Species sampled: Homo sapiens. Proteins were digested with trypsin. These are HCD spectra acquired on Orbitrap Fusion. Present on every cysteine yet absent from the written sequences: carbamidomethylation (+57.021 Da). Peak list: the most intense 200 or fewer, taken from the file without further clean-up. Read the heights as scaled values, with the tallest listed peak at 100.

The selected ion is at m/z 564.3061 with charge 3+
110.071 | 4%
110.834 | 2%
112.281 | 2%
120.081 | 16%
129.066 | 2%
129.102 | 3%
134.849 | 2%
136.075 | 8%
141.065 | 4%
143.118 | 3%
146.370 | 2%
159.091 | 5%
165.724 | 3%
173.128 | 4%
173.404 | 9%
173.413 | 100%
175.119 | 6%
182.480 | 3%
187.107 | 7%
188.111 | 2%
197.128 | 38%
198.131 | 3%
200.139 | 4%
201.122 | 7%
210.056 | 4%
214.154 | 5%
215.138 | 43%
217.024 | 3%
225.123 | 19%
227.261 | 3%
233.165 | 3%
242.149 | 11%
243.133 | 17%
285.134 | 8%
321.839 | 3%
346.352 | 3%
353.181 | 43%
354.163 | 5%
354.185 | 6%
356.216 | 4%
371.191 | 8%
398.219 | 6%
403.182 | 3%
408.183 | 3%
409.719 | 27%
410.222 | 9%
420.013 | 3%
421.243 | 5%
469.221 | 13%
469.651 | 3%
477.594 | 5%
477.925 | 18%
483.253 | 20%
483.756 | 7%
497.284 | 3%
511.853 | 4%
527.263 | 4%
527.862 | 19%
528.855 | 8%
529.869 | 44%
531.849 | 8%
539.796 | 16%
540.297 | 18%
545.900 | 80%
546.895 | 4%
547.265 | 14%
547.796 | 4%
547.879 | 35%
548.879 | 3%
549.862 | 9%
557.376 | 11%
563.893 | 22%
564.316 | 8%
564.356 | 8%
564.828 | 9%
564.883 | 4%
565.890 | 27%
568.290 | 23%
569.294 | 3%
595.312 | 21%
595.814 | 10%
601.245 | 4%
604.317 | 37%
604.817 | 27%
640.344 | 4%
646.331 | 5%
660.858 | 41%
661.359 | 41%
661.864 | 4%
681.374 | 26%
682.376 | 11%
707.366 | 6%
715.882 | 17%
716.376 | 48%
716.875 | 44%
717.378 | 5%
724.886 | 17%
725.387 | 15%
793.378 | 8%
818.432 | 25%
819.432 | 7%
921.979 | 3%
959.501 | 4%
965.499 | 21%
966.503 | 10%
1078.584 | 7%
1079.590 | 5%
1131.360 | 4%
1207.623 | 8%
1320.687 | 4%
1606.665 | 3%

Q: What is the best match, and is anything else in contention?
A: ELQLEIFHLVMYR, very high, 99%

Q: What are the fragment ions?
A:
Imm-H 110.071
Imm-F 120.081
Imm-Y 136.075
y1 175.119
int(LQ-CO) 214.154
a2 215.138
b2-H2O 225.123
int(LQ) 242.149
b2 243.133
int(FH) 285.134
b3-H2O 353.181
b3-NH3 354.163
b3-H2O M+1 354.185
int(LEI) 356.216
b3 371.191
int(IFH) 398.219
y6 2+ 409.719
y6 2+ M+1 410.222
y3 469.221
y7 2+ 483.253
y7 2+ M+1 483.756
int(FHLV) 497.284
int(EIFH) 527.263
y8 2+ 539.796
y8 2+ M+1 540.297
y4 568.290
y4 M+1 569.294
b5-H2O 595.312
y9 2+ 604.317
y9 2+ M+1 604.817
y10 2+ 660.858
y10 2+ M+1 661.359
y10 2+ M+2 661.864
y5 681.374
y5 M+1 682.376
y11-H2O 2+ 715.882
y11-NH3 2+ 716.376
y11-NH3 2+ M+1 716.875
y11-NH3 2+ M+2 717.378
y11 2+ 724.886
y11 2+ M+1 725.387
y6 818.432
y6 M+1 819.432
y7 965.499
y7 M+1 966.503
y8 1078.584
y8 M+1 1079.590
y9 1207.623